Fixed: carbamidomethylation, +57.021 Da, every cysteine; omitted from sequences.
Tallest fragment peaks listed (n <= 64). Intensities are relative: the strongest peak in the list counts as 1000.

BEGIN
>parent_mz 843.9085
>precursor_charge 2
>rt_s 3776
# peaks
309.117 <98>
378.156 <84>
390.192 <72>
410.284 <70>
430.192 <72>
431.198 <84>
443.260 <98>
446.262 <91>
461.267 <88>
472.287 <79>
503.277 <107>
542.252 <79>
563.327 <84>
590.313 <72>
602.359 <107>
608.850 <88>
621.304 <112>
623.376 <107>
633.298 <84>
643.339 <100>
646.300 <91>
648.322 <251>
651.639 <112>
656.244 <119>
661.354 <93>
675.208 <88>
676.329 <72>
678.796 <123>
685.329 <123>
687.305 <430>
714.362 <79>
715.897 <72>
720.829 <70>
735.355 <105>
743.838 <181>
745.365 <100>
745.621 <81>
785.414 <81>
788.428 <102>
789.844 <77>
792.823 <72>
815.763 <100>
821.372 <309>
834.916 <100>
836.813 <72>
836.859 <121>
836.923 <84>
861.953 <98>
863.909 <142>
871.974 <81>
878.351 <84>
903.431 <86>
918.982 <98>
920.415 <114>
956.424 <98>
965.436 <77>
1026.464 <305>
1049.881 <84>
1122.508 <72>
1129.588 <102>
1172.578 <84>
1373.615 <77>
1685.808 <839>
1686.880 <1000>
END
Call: TVLFEAACFDGTSIR, probability 90%
Elemental formula: C74H115N19O24S | Monoisotopic mass: 1685.8083 Da | Bond coverage: 6 of 14 | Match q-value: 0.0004 | Neutral mass: 1685.802 Da | Residues whose order the peaks leave open: T1-V2, A7-F9, D10-R15
Labelled peaks: 443.260 b4-H2O | 461.267 b4 | 590.313 b5 | 643.339 b6-H2O | 648.322 y6 | 661.354 b6 | 678.796 y12-NH3++ | 687.305 y12++ | 714.362 b7-H2O | 735.355 y13-NH3++ | 743.838 y13++ | 834.916 parent-H2O++ | 1026.464 y9 | 1373.615 y12

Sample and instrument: Peptides were produced with trypsin as the protease.